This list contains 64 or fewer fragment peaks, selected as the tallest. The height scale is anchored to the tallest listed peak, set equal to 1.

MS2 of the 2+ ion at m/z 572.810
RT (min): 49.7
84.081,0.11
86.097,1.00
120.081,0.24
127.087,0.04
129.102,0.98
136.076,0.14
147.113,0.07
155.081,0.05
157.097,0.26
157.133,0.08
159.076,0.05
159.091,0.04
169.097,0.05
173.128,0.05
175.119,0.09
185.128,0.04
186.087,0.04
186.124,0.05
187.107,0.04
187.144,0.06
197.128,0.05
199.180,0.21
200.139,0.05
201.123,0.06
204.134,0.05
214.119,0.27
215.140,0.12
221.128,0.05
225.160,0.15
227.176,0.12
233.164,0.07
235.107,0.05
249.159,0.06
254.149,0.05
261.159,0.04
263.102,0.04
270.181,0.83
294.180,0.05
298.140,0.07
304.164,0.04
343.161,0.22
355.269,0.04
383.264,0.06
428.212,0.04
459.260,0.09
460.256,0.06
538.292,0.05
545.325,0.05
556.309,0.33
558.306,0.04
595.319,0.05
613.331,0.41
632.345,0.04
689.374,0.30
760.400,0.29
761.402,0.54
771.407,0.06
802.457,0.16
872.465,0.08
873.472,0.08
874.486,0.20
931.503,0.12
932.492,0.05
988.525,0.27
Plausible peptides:
- [Carbamidomethyl]-VGEIGSWLAR (confidence 85%)
Theoretical neutral mass: 1143.6037 Da
Share of listed intensity explained: 41%
Backbone bonds with an ion: 6 of 9
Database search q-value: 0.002
Species: Psylliodes chrysocephalus
Order taken from the database: G5-S6, W7-A9
Assignments: 175.12 y(1) +R | 545.33 y(4) +WLA | 689.37 y(6) +GS | 802.46 y(7) +I | 931.50 y(8) +E | 988.53 y(9) +G | 157.10 b(1) +[Carbamidomethyl]-V | 214.12 b(2) +G | 343.16 b(3) +E | 129.10 a(1) | 186.12 a(2) | 157.13 int. LA-CO | 185.13 int. LA | 86.10 imm. L/I | 159.09 imm. W

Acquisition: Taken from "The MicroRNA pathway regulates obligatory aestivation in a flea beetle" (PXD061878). The sample analysed here came from Psylliodes chrysocephalus. Conditions of this sample: material: whole body, adult females (pool of 4). The digesting enzyme was trypsin. Instrument = Q Exactive; fragmentation = HCD.